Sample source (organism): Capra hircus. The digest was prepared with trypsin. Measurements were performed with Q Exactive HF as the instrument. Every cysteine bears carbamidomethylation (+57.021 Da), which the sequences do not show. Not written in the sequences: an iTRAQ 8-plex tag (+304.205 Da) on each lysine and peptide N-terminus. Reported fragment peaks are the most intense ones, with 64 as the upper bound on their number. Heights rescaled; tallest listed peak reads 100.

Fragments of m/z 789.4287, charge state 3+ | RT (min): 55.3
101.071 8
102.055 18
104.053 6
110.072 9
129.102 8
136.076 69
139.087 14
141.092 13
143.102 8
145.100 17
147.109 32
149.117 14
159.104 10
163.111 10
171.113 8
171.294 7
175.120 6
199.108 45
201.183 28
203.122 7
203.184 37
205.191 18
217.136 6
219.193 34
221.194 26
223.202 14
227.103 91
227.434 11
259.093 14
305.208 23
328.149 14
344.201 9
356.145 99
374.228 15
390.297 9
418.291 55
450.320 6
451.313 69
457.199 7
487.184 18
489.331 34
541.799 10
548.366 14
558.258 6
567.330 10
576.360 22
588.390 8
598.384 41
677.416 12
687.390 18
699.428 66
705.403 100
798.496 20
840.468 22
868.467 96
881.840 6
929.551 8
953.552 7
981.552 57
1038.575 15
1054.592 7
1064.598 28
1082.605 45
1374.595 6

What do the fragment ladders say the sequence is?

A precursor at m/z 789.4287 with charge 3+ means a neutral mass of 2365.264 Da.

y ladder, starting at 19.018 for water plus a proton, read from the C-terminus:
y1 451.313: +432.295 = K(+304.21)
y2 598.384: +147.071 = F
y3 699.428: +101.044 = T
y4 798.496: +99.068 = V
y5 929.551: +131.055 = M
From the final y ion to the whole peptide (MH+): 1436.72 = an unresolved gap

With a proton (1.007) as the starting point, the b ladder from the N-terminus reads:
b1 418.291: +417.284 = L/I with the terminal +304.21
b2 489.331: +71.040 = A
b3 576.360: +87.029 = S
b4 705.403: +129.043 = E
b5 868.467: +163.064 = Y
b6 981.552: +113.085 = L/I
b7 1082.605: +101.053 = T

Between the cleavages of b 1082.605 and y 929.551, by the precursor mass: 355.12 = an unresolved gap

These singly charged ions give only part of the sequence: LASEYLT<355.12>MVTFK. Read L as L or I.

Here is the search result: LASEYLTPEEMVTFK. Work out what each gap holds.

355.12 = PEE (calculated 355.138)
Peptide mass: 2365.270 Da (calculated).

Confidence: 99%
Labelled peaks: {"451.313": "y1", "598.384": "y2", "699.428": "y3", "798.496": "y4", "929.551": "y5", "418.291": "b1", "489.331": "b2", "576.360": "b3", "705.403": "b4", "868.467": "b5", "981.552": "b6", "1082.605": "b7", "687.390": "b4-18", "1064.598": "b7-18", "390.297": "a1", "548.366": "a3", "840.468": "a5", "953.552": "a6", "171.113": "int(TP-28)", "199.108": "int(TP)", "227.103": "int(PE)", "259.093": "int(EE)", "328.149": "int(TPE)", "356.145": "int(PEE)", "487.184": "int(PEEM)", "102.055": "immonium E", "104.053": "immonium M", "136.076": "immonium Y"}